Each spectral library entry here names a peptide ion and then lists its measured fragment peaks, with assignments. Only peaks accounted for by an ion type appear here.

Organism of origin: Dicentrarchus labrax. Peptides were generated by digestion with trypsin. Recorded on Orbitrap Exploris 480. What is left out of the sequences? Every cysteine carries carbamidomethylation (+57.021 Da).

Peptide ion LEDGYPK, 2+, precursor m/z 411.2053
	(129.102, 91) <y1-H2O>
	(130.086, 34) <y1-NH3>
	(136.076, 30) <imm. Y>
	(147.113, 60) <y1>
	(215.139, 56) <a2>
	(243.134, 15) <b2>
	(244.166, 100) <y2>
	(358.164, 7) <b3>
	(464.251, 18) <y4>
	(579.278, 55) <y5>
	(690.308, 19) <y6-H2O>
	(708.317, 43) <y6>
P(correct): 98%

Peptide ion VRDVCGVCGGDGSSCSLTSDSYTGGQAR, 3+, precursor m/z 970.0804
	(133.043, 15) <imm. C(cam)>
	(175.119, 13) <y1>
	(246.157, 8) <y2>
	(248.070, 5) <int(SC)>
	(317.131, 5) <int(VCG)>
	(371.205, 5) <b3>
	(390.109, 8) <int(CGGD)>
	(431.238, 8) <y4>
	(470.274, 13) <b4>
	(488.259, 31) <y5>
	(589.306, 43) <y6>
	(630.302, 14) <b5>
	(687.327, 9) <b6>
	(694.792, 5) <b14-H2O²⁺>
	(695.297, 5) <b14-H2O²⁺ isotope>
	(752.369, 27) <y7>
	(758.396, 16) <a7>
	(786.394, 56) <b7>
	(818.327, 5) <b16-H2O²⁺>
	(839.401, 47) <y8>
	(934.400, 6) <b18²⁺>
	(936.424, 6) <y9-H2O>
	(946.427, 28) <b8>
	(953.398, 6) <y19²⁺>
	(954.431, 40) <y9>
	(1003.440, 10) <b9>
	(1023.461, 6) <y10-H2O>
	(1041.460, 85) <y10>
	(1060.473, 7) <b10>
	(1142.507, 100) <y11>
	(1175.495, 22) <b11>
	(1232.523, 9) <b12>
	(1255.593, 21) <y12>
	(1319.540, 14) <b13>
	(1324.620, 5) <y13-H2O>
	(1342.626, 24) <y13>
	(1406.580, 11) <b14>
	(1502.646, 10) <y14>
	(1589.695, 9) <y15>
	(1766.735, 9) <b17>
P(correct): 99%

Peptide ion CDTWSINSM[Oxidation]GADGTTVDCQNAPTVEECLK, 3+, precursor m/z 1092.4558
	(129.102, 9) <y1-H2O>
	(130.086, 5) <y1-NH3>
	(133.043, 10) <a1>
	(147.113, 9) <y1>
	(159.091, 9) <imm. W>
	(276.065, 21) <b2>
	(377.112, 23) <b3>
	(420.228, 10) <y3>
	(488.245, 13) <y8²⁺>
	(545.176, 8) <b4-H2O>
	(549.270, 13) <y4>
	(632.213, 7) <b5-H2O>
	(678.315, 32) <y5>
	(745.293, 8) <b6-H2O>
	(777.381, 13) <y6>
	(975.483, 100) <y8>
	(1046.521, 28) <y9>
	(1160.563, 23) <y10>
	(1288.623, 7) <y11>
	(1448.642, 7) <y12>
	(1449.638, 7) <y12 isotope>
	(1546.641, 7) <y13-NH3>
	(1563.675, 16) <y13>
P(correct): 99%

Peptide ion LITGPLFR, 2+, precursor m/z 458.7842
	(120.081, 8) <imm. F>
	(155.082, 1) <int(GP)>
	(159.076, 2) <int(TG)>
	(175.119, 8) <y1>
	(183.149, 2) <int(PL-CO)>
	(187.145, 3) <int(IT-CO)>
	(197.128, 2) <int(IT-H2O)>
	(199.180, 60) <a2>
	(211.145, 1) <int(PL)>
	(215.139, 3) <int(IT)>
	(227.175, 13) <b2>
	(256.129, 1) <int(TGP)>
	(266.666, 6) <y4²⁺>
	(305.161, 1) <y2-NH3>
	(322.188, 1) <y2>
	(328.225, 1) <b3>
	(369.211, 1) <int(ITGP)>
	(393.234, 2) <y7-H2O²⁺>
	(515.294, 2) <y4-NH3>
	(532.326, 9) <y4>
	(572.315, 2) <y5-NH3>
	(589.345, 16) <y5>
	(673.372, 2) <y6-NH3>
	(690.393, 100) <y6>
	(785.462, 2) <y7-H2O>
	(803.477, 6) <y7>
P(correct): 99%

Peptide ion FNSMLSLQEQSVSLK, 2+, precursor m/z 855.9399
	(120.081, 65) <imm. F>
	(129.102, 27) <y1-H2O>
	(130.086, 10) <y1-NH3>
	(147.113, 24) <y1>
	(173.128, 10) <int(LS-CO)>
	(191.085, 7) <int(SM-CO)>
	(201.123, 8) <int(LS)>
	(202.082, 9) <int(NS)>
	(219.080, 10) <int(SM)>
	(234.123, 7) <a2>
	(245.094, 11) <b2-NH3>
	(258.108, 5) <int(QE)>
	(260.197, 8) <y2>
	(262.119, 51) <b2>
	(331.140, 38) <b3-H2O>
	(333.122, 11) <int(NSM)>
	(347.229, 29) <y3>
	(349.151, 50) <b3>
	(446.301, 9) <y4>
	(480.186, 5) <b4>
	(533.330, 18) <y5>
	(661.392, 12) <y6>
	(790.431, 29) <y7>
	(900.481, 5) <y8-H2O>
	(901.467, 14) <y8-NH3>
	(918.488, 41) <y8>
	(1031.575, 35) <y9>
	(1100.597, 7) <y10-H2O>
	(1101.595, 9) <y10-H2O isotope>
	(1118.606, 100) <y10>
	(1231.691, 50) <y11>
	(1362.735, 13) <y12>
	(1449.768, 19) <y13>
P(correct): 99%